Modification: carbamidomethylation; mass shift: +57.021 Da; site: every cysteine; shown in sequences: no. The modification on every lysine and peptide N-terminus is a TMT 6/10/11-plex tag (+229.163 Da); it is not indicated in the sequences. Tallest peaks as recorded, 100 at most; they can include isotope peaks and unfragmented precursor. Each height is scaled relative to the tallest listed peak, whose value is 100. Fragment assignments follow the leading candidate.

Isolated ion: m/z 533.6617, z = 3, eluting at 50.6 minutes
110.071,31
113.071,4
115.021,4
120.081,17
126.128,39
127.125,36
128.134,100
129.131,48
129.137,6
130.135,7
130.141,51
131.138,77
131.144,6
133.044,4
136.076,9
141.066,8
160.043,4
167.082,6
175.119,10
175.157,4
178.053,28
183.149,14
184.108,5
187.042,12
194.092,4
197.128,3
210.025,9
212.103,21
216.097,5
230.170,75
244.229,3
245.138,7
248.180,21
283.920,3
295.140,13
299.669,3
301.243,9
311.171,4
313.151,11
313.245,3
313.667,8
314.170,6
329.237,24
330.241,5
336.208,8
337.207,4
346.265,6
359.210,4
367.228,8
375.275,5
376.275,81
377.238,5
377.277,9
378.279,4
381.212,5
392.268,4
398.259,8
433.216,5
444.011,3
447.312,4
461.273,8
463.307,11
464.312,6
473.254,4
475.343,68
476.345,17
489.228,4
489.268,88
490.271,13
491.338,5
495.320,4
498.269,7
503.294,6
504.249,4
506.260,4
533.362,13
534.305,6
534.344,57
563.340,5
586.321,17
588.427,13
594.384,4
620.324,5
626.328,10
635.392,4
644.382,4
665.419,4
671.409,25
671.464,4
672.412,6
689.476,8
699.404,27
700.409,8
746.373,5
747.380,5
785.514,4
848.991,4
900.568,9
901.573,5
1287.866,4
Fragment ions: y1 +K at 376.28 | y2 +V at 475.34 | y3 +I at 588.43 | y4 +T at 689.48 | y6 +PN at 900.57 | b1 +V at 329.24 | b2 +C at 489.27 | b3 +P at 586.32 | b4 +I at 699.40 | y4-18 at 671.46 | y5-18 at 785.51 | a1 at 301.24 | a2 at 461.27 | a4 at 671.41 | internal-PNT-18 at 295.14 | internal-PNT at 313.15 | imm. C(cam) at 133.04 | intact tag at 230.17 | reporter at 126.13 | reporter at 127.13 | reporter at 128.13 | reporter at 129.13 | reporter at 129.14 | reporter at 130.14 | reporter at 130.14 | reporter at 131.14 | reporter at 131.14 | b1 iso1 at 330.24 | y1 iso1 at 377.28 | y1 iso2 at 378.28 | y2 iso1 at 476.35 | b2 iso1 at 490.27 | a4 iso1 at 672.41 | b4 iso1 at 700.41 | y6 iso1 at 901.57
Matches:
1) VCPIPNTIVK, probability 0.99
Theoretical neutral mass: 1597.9631 Da
Mass error: +0.1 ppm
Share of listed intensity explained: 64%
Bond coverage: 8 of 9

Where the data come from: Digestion enzyme: trypsin.